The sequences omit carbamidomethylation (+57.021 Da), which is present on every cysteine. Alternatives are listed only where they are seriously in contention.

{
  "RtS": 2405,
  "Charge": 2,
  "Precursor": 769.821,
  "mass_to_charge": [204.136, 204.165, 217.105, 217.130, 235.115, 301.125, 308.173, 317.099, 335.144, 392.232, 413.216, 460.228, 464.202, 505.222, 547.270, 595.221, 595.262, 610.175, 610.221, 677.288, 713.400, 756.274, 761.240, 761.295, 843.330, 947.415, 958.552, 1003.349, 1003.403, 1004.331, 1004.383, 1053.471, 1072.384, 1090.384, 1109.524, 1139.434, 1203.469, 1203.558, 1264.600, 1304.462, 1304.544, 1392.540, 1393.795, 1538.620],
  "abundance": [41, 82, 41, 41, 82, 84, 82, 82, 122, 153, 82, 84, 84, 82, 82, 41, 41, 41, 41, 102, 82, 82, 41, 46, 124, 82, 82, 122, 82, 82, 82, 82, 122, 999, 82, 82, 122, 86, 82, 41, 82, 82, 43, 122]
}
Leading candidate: FSTISCSYEECR
Match confidence: 0.99
Calculated monoisotopic mass: 1537.6177 Da | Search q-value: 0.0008
Peaks accounted for:
y2	335.144
precursor-NH3²⁺	761.295
y6	843.330
y7	1003.349
y8-H2O	1072.384
y8	1090.384
y9	1203.469
y10	1304.544
precursor	1538.620

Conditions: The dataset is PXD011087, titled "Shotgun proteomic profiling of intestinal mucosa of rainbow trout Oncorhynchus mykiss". This sample is of Oncorhynchus mykiss origin. The sample: material: posterior intestinal mucosa; treatment: Yersinia ruckeri biotype 1 (CSF007-82) bath exposure; time: 3 days post exposure; extract: FASP tryptic digest. Digest: trypsin. For these measurements the instrument was TripleTOF 5600.